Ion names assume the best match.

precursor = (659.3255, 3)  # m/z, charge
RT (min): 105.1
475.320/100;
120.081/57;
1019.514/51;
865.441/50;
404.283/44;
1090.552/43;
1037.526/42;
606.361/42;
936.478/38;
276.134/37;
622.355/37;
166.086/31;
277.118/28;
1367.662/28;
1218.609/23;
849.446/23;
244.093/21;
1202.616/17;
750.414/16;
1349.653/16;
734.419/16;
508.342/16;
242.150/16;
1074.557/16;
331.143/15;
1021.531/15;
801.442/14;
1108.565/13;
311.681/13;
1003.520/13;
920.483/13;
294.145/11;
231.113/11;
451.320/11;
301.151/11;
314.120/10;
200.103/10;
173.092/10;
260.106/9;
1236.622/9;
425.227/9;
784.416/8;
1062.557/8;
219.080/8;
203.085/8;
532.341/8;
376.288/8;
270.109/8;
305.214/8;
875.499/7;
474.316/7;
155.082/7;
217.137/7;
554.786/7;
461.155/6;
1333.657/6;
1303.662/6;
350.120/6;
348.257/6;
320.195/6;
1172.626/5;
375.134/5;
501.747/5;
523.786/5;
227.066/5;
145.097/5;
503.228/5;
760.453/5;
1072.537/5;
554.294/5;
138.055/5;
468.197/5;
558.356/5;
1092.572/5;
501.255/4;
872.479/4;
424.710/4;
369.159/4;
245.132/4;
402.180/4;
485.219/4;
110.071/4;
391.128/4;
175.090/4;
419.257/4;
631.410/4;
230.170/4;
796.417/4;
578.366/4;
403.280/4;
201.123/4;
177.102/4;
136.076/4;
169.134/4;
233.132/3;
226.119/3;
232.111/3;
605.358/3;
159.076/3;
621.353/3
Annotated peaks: 166.086 (y1 +F), 294.145 (y2 +Q), 404.283 (b1 +(+304.21)-V), 475.320 (b2 +A), 622.355 (b3 +M(+15.99)), 750.414 (b4 +Q), 865.441 (b5 +D), 936.478 (b6 +A), 1037.526 (b7 +T), 1108.565 (b8 +A), 1236.622 (b9 +Q), 1367.662 (b10 +M), 276.134 (y2-H2O), 277.118 (y2-NH3), 558.356 (b3-CH4SO), 801.442 (b5-CH4SO), 872.479 (b6-CH4SO), 1019.514 (b7-H2O), 1090.552 (b8-H2O), 1172.626 (b9-CH4SO), 1218.609 (b9-H2O), 1303.662 (b10-CH4SO), 1349.653 (b10-H2O), 376.288 (a1), 145.097 (internal AT-CO), 155.082 (internal AT-H2O), 173.092 (internal AT), 175.090 (internal MA-CO), 200.103 (internal AQ), 203.085 (internal MA), 217.137 (internal ML-CO), 219.080 (internal AM(+15.99)), 232.111 (internal QM-CO), 242.150 (internal LQ), 244.093 (internal QD), 245.132 (internal ML), 260.106 (internal QM), 301.151 (internal TAQ), 331.143 (internal AQM), 391.128 (internal M(+15.99)QD), 402.180 (internal AQMA), 120.081 (imm(F)), 305.214 (tag ion)
Proposed sequence: (+304.21)-VAM(+15.99)QDATAQMAMLQF
Confidence in the match: 0.98
Cleavages seen: 12 of 14 | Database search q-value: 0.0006 | Organism: Rattus norvegicus | Measured neutral mass: 1974.955 Da | Peptide ends: one end was not made by the enzyme | Order not shown by the fragments: A11-L13

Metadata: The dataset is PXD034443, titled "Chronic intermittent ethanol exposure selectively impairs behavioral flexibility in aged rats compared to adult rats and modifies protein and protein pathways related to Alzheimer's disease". The sample was sourced from Rattus norvegicus. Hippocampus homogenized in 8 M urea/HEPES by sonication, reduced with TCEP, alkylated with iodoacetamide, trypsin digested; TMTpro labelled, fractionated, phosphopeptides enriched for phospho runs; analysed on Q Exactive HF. The sample: material: hippocampus; time: young adult (8 weeks old at start); tmt mix: ethanol gavage and water gavage rats; fraction: 6. Enzyme used for proteolysis: trypsin. Data were collected on Q Exactive HF.